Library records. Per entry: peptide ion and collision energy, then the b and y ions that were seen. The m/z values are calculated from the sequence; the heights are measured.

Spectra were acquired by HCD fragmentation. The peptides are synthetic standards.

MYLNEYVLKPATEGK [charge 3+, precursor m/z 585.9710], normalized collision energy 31
147.113,7 <y1>
204.134,20 <y2>
295.111,32 <b2>
301.661,4 <y6++>
333.177,4 <y3>
365.708,2 <y7++>
408.195,2 <b3>
434.225,5 <y4>
471.785,3 <y9++>
505.262,3 <y5>
553.316,16 <y10++>
602.314,71 <y6>
617.838,13 <y11++>
651.281,2 <b5>
674.859,53 <y12++>
730.409,24 <y7>
731.401,100 <y13++>
812.933,41 <y14++>
843.493,36 <y8>
942.562,22 <y9>
1105.625,16 <y10>
1234.668,7 <y11>
1348.711,3 <y12>

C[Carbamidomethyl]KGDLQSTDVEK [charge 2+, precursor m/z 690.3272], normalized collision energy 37
147.113,83 <y1>
276.155,56 <y2>
289.133,40 <b2>
346.154,17 <b3>
375.224,41 <y3>
461.181,29 <b4>
490.251,43 <y4>
574.265,17 <b5>
591.298,31 <y5>
610.312,26 <y11++>
678.330,68 <y6>
702.324,25 <b6>
789.356,42 <b7>
919.473,43 <y8>
1005.431,33 <b9>
1034.500,14 <y9>
1091.521,100 <y10>

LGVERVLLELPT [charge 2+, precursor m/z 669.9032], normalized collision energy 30
120.066,2 <y1>
217.118,100 <y2>
330.202,8 <y3>
440.784,2 <b8++>
505.306,6 <b9++>
610.374,1 <b11++>
654.393,2 <b6>
767.477,7 <b7>
880.561,7 <b8>
1009.604,47 <b9>
1122.688,58 <b10>

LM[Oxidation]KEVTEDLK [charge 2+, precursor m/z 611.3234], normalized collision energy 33
147.113,39 <y1>
260.197,89 <y2>
261.127,34 <b2>
375.224,14 <y3>
389.222,6 <b3>
481.264,25 <y8++>
504.266,11 <y4>
518.264,13 <b4>
554.781,46 <y9++>
605.314,34 <y5>
617.333,9 <b5>
704.383,40 <y6>
718.380,2 <b6>
833.425,65 <y7>
847.423,3 <b7>
961.520,100 <y8>
1075.534,2 <b9>
1108.555,3 <y9>

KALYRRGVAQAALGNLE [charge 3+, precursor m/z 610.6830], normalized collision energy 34
148.060,37 <y1>
200.139,4 <b2>
261.145,16 <y2>
572.341,5 <b10++>
607.859,13 <b11++>
643.378,36 <b12++>
699.920,14 <b13++>
728.431,28 <b14++>
785.452,100 <b15++>
841.994,5 <b16++>

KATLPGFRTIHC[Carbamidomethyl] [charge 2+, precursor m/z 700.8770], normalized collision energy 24
179.048,18 <y1>
200.139,7 <b2>
301.187,5 <b3>
316.107,13 <y2>
414.271,44 <b4>
494.245,8 <y8++>
511.324,1 <b5>
530.239,2 <y4>
550.787,2 <y9++>
601.311,14 <y10++>
611.856,66 <b11++>
636.830,18 <y11++>
833.409,1 <y6>
890.430,4 <y7>
987.483,100 <y8>
1085.647,9 <b10>
1100.567,7 <y9>
1201.615,11 <y10>
1222.705,3 <b11>
1272.652,6 <y11>

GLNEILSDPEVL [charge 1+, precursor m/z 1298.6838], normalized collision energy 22
414.198,5 <b4>
457.266,19 <y4>
527.282,23 <b5>
572.293,6 <y5>
640.366,39 <b6>
659.325,12 <y6>
727.398,20 <b7>
772.409,22 <y7>
842.425,100 <b8>
885.493,4 <y8>
939.478,2 <b9>
1014.535,1 <y9>
1068.521,17 <b10>
1128.578,3 <y10>
1167.589,88 <b11>

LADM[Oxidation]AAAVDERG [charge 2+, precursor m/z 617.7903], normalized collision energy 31
185.128,24 <b2>
232.140,8 <y2>
300.155,34 <b3>
361.183,58 <y3>
447.191,14 <b4>
468.216,8 <y9++>
476.210,41 <y4>
518.228,14 <b5>
525.730,7 <y10++>
575.278,44 <y5>
589.265,11 <b6>
646.315,96 <y6>
660.302,5 <b7>
717.353,100 <y7>
788.390,78 <y8>
935.425,15 <y9>
1050.452,34 <y10>